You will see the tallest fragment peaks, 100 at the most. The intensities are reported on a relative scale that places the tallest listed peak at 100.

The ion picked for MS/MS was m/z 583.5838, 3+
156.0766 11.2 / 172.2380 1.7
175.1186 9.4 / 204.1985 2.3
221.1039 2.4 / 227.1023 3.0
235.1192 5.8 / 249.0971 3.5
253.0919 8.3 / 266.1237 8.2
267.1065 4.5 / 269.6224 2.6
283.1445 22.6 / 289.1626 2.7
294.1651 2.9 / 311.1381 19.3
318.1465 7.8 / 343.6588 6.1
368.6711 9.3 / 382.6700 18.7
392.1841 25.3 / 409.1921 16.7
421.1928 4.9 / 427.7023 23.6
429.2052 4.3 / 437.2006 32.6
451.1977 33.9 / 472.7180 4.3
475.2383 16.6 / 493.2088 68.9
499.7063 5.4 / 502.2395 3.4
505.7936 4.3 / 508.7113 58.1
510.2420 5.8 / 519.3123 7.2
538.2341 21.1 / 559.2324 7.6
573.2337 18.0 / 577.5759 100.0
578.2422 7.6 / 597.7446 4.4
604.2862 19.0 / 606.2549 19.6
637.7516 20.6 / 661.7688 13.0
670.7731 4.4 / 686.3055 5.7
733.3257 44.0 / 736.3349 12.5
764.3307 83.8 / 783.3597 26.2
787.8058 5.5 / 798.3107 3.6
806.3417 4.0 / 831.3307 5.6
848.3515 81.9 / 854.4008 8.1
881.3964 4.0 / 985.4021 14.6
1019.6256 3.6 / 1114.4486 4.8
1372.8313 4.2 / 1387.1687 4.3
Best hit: HRDEPEHDEEWNR [near certain]
Modifications: none
Calculated monoisotopic mass: 1747.7299 Da
Cleavages seen: 12 of 12
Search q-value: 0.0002
Observed mass: 1747.730 Da
Order taken from the database: none
Ion assignments:
175.1186,y1
227.1023,internal-EP
249.0971,internal-EH-H2O
253.0919,internal-HD
267.1065,internal-EH
269.6224,b4++
289.1626,y2
294.1651,b2
318.1465,b5++
382.6700,b6++
409.1921,b3
451.1977,b7++
475.2383,y3
493.2088,y7++
499.7063,b8-H2O++
508.7113,b8++
510.2420,a4
538.2341,b4
573.2337,b9++
577.5759,p-H2O+++
597.7446,y9-NH3++
604.2862,y4
606.2549,y9++
637.7516,b10++
661.7688,y10-H2O++
670.7731,y10++
733.3257,y5
736.3349,a6
764.3307,b6
787.8058,b12++
806.3417,y12++
831.3307,y6-NH3
848.3515,y6
985.4021,y7
1114.4486,y8

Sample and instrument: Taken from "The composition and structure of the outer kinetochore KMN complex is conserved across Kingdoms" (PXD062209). The sample originates from Arabidopsis thaliana. Protease for the digest: trypsin. Instrument of acquisition: Q Exactive.